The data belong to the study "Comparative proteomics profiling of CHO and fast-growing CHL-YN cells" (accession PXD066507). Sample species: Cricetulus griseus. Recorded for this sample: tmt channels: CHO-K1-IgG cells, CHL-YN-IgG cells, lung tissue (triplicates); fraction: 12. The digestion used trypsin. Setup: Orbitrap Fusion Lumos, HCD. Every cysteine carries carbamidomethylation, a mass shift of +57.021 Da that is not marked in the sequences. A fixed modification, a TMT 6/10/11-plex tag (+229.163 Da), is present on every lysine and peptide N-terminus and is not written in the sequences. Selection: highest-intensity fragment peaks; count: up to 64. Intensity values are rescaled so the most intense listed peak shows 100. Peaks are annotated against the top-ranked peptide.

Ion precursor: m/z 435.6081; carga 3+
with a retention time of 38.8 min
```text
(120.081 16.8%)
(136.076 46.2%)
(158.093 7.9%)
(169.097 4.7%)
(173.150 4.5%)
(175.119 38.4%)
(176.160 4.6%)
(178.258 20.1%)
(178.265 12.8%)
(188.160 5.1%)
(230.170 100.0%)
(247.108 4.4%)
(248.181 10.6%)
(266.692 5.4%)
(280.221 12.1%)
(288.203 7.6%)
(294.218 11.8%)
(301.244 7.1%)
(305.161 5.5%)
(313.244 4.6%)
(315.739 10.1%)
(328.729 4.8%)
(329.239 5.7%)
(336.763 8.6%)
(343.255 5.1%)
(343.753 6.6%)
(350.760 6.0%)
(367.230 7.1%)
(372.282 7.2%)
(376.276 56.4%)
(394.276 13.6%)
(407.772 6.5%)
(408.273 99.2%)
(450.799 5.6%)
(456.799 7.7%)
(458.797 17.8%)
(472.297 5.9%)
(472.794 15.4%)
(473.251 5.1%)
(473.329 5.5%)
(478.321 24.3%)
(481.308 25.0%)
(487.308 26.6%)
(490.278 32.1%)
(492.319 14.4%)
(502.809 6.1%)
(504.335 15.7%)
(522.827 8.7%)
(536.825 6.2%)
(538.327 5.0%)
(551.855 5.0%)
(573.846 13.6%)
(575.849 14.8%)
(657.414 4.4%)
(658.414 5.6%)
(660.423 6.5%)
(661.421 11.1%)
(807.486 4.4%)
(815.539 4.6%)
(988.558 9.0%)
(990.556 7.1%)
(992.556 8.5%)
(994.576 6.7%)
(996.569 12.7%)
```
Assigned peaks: 175.119 (y1+ +R), 490.278 (y4+ +PAF), 329.239 (b1+ +V), 343.753 (b2++ +K), 815.539 (b3+ +E), 408.273 (b3++), 456.799 (b4++ +P), 492.319 (b5++ +A), 158.093 (y1-NH3+), 305.161 (y2-NH3+), 473.251 (y4-NH3+), 301.244 (a1+), 120.081 (Imm-F), 230.170 (whole tag)
Assignment: VKEPAFR [very high]
Modifications: only the fixed ones
Calculated mass: 1303.8018 Da
Matched intensity: 39%
Cleavages seen: 6 of 6
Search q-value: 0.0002
Neutral mass: 1303.802 Da